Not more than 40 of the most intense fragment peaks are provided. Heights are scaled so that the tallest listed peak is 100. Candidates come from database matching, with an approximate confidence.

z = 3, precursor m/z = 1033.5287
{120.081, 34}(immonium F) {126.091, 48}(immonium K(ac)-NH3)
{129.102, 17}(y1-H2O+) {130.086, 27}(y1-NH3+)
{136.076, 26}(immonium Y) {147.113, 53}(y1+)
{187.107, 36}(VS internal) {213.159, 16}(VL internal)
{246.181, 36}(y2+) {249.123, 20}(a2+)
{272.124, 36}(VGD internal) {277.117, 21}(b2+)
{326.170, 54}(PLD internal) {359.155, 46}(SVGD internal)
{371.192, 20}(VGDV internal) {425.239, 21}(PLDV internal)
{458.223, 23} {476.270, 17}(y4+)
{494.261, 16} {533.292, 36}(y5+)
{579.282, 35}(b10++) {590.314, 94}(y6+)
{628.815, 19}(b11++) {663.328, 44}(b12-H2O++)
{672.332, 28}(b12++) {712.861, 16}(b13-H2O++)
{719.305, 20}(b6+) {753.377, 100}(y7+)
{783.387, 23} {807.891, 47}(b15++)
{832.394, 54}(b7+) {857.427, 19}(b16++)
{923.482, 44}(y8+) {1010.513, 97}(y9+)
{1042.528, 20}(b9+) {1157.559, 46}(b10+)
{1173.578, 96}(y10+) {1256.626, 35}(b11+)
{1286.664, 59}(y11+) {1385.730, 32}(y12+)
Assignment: FEDGNRLPLDVSVGDVVLYSK(ac)YGGTEVK 99%
Backbone bonds with an ion: 19 of 27
Protein match: Co-chaperonin GroES (groES, P0A345)
Neutral mass: 3097.564 Da

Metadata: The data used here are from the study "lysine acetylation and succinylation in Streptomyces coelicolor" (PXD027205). Organism(s): Streptomyces coelicolor. Experimental condition: strain: M145; material: mycelium cells; medium: TSB with 50 mM glucose; time: log phase, 2 days. The digesting enzyme was trypsin. Data were collected with HCD fragmentation on Q Exactive HF-X.